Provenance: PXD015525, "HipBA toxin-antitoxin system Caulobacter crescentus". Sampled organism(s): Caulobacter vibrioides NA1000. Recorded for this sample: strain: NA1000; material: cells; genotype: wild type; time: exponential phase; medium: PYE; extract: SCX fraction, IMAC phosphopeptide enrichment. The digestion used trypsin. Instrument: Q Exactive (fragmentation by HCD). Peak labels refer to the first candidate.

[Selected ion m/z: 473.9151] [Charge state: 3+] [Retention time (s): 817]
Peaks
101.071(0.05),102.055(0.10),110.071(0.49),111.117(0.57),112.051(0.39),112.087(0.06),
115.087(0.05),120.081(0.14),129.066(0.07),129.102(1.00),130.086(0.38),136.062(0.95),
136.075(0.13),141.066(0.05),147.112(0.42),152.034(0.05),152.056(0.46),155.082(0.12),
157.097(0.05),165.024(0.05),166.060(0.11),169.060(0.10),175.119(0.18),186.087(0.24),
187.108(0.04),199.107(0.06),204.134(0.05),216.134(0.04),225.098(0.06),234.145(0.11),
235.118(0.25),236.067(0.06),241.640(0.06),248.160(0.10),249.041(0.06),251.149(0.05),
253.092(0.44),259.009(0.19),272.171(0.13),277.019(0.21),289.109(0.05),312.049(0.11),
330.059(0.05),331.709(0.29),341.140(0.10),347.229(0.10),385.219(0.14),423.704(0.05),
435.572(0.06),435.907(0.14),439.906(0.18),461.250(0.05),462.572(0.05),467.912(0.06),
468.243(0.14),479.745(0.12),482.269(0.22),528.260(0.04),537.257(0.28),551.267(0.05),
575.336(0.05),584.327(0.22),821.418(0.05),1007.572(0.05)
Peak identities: 102.055 is Imm-E, 110.071 is Imm-H, 112.087 is Imm-R-NH3, 129.102 is y1-H2O, 130.086 is y1-NH3, 147.112 is y1, 216.134 is y2-H2O, 225.098 is a2, 234.145 is y2, 253.092 is b2, 347.229 is y3, 435.572 is y11 3+, 467.912 is p-H2O 3+, 468.243 is p-NH3 3+, 479.745 is b8 2+, 537.257 is b9 2+, 575.336 is y5, 584.327 is y10 2+
Call: DHIERGHLDLSK
Match confidence: 0.99
Mods: none
Formula: C60H98N20O20
Monoisotopic mass: 1418.7266 Da
Precursor error: -2.2 ppm
Share of listed intensity explained: 38%
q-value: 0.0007
Protein match: DEAD-box RNA helicase-like protein (CCNA_01546, A0A0H3C896)
Position in protein: 136-147
Species: Caulobacter vibrioides
Precursor neutral mass: 1418.723 Da
Stretches of unproven order: I3-H7